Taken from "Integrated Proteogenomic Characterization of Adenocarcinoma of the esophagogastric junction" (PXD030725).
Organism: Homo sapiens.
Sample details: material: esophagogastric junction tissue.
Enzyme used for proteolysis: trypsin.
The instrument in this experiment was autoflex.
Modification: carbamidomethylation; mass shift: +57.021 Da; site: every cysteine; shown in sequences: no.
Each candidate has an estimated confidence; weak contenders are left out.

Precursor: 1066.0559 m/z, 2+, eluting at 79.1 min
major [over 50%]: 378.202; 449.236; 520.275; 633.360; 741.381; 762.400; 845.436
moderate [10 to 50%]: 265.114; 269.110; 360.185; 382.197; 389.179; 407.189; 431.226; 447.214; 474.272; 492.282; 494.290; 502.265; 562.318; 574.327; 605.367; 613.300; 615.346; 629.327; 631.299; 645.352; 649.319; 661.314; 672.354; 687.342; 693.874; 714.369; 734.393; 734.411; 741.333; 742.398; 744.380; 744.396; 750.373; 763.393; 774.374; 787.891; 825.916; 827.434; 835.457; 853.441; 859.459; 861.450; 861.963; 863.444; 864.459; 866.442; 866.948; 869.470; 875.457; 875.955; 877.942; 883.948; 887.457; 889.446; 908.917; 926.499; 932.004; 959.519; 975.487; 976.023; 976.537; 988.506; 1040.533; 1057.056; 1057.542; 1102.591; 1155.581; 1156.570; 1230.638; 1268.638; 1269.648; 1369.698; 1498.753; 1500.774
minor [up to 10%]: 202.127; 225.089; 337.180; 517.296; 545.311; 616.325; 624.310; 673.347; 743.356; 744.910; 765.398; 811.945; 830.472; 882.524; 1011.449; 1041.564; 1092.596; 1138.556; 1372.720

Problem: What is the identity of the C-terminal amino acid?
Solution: Tyrosine [Y].

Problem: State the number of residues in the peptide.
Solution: Residue count: 19.

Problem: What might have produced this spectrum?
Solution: TYLAALETLDNGKPYVISY (high)

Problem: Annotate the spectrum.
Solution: 265.114 is b2, 269.110 is y2, 360.185 is b3-18, 378.202 is b3, 382.197 is y3, 431.226 is b4-18, 449.236 is b4, 492.282 is a5, 502.265 is b5-18, 520.275 is b5, 605.367 is a6, 615.346 is b6-18, 633.360 is b6, 687.342 is b13-17^2+, 734.411 is a7, 741.381 is y6, 744.396 is b14^2+, 762.400 is b7, 825.916 is b15^2+, 835.457 is a8, 845.436 is b8-18, 863.444 is b8, 866.442 is b16-18^2+, 866.948 is b16-17^2+, 869.470 is y7, 875.457 is b16^2+, 875.955 is b16^2+ iso1, 926.499 is y8, 932.004 is b17^2+, 976.537 is b9, 1040.533 is y9, 1057.056 is precursor-18^2+, 1057.542 is precursor-17^2+, 1138.556 is y10-17, 1155.581 is y10, 1268.638 is y11, 1269.648 is y11 iso1, 1369.698 is y12, 1372.720 is b13-18, 1498.753 is y13

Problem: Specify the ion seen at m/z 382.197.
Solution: You are looking at y3 at m/z 382.197, which corresponds to the last 3 residues (ISY), charge 1+.

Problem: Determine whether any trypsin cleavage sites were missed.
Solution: Zero missed sites.